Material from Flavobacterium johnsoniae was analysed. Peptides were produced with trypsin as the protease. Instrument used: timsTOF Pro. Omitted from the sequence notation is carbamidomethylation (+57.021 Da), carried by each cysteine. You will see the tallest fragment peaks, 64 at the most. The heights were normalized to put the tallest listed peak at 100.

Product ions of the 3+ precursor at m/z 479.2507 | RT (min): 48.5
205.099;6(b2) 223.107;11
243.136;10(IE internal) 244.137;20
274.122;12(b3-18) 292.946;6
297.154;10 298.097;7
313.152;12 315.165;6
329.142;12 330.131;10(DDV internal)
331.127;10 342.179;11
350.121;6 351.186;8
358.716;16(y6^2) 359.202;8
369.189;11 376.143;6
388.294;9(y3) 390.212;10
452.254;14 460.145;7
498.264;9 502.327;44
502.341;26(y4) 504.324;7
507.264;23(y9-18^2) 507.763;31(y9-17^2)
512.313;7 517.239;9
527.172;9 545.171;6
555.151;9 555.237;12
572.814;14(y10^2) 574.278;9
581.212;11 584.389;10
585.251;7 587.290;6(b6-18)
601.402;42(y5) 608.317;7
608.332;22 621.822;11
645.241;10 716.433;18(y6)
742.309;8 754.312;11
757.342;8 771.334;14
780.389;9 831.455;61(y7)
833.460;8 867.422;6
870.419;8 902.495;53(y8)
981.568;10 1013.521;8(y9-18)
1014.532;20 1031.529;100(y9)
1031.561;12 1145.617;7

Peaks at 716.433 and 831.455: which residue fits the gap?
Peak-to-peak difference 115.022; matches aspartate (D), residue mass 115.027.

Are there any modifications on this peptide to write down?
None to report.

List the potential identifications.
GFSIEADDVNLKK
Confidence: 99%
Other candidates: none found